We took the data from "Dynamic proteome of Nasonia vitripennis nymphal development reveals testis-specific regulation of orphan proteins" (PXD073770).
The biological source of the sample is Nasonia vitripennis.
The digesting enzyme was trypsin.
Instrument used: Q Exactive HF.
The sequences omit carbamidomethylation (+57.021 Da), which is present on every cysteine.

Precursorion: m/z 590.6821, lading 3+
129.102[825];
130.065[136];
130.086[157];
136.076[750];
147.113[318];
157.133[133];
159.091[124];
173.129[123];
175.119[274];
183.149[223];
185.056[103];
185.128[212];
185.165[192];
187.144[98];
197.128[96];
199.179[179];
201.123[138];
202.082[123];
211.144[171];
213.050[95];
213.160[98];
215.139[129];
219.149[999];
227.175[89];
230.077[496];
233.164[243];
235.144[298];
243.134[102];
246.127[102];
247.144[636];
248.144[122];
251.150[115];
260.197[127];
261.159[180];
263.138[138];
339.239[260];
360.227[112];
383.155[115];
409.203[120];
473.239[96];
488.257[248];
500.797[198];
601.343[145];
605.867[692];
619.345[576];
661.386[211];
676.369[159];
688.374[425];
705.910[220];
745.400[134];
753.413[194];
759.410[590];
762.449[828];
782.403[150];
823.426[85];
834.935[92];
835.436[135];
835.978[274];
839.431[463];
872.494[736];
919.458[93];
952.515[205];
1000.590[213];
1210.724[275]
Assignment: VFLAEPLKLASLNQAR
Match confidence: almost certain, 99%
Alternative assignments: none
Modifications: none; Molecular formula: C81H136N22O22; Explained intensity: 53%; Cleavages seen: 11 of 15; Neutral mass: 1769.024 Da; Residues the ladder does not order: A4-E5, P6-L7, N13-A15
Annotated peaks:
| m/z | ion |
|---|---|
| 175.12 | y1 |
| 488.26 | y4 |
| 601.34 | y5 |
| 688.37 | y6 |
| 759.41 | y7 |
| 872.49 | y8 |
| 1000.59 | y9 |
| 500.80 | y9++ |
| 1210.72 | y11 |
| 605.87 | y11++ |
| 705.91 | y13++ |
| 762.45 | y14++ |
| 835.98 | y15++ |
| 247.14 | b2 |
| 360.23 | b3 |
| 661.39 | y12-H2O++ |
| 219.15 | a2 |
| 157.13 | internal-LA-CO |
| 173.13 | internal-SL-CO |
| 183.15 | internal-PL-CO |
| 185.13 | internal-LA |
| 201.12 | internal-SL |
| 211.14 | internal-PL |
| 233.16 | internal-FL-CO |
| 261.16 | internal-FL |
| 339.24 | internal-PLK |